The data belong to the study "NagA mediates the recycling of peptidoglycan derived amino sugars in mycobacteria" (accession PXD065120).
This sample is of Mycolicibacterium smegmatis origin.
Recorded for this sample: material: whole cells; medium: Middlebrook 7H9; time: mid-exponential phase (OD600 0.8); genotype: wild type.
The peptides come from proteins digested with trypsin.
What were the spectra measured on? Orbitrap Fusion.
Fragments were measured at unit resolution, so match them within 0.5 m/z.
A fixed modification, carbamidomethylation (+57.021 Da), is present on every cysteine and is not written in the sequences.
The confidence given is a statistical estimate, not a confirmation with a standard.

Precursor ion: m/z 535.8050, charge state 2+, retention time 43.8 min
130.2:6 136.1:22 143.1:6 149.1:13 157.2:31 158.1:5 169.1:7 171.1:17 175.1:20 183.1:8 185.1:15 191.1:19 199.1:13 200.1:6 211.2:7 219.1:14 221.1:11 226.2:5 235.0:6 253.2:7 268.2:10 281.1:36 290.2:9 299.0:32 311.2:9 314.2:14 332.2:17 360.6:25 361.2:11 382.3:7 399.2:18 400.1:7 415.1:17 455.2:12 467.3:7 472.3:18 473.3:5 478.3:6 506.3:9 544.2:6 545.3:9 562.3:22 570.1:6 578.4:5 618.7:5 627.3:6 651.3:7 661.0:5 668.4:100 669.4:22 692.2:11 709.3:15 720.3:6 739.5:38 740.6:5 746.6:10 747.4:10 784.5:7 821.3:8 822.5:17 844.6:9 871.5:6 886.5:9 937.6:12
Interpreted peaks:
175.1,y1 +R
472.3,y4 +PSL
668.4,y6 +PV
739.5,y7 +A
886.5,y8 +M[+15.9949]
185.1,b2 +LA
332.2,b3 +M[+15.9949]
314.2,b3-H2O
157.2,a2 or y1-H2O
473.3,y4 isotope
669.4,y6 isotope
740.6,y7 isotope
Assignment: LAM[+15.9949]APVPSLR
Probability correct: 99%
PTMs: oxidation on M3
Theoretical neutral mass: 1069.5954 Da
Error: +0.0 ppm
Matched intensity: 34%
Bonds covered: 5 of 9
Neutral mass: 1069.595 Da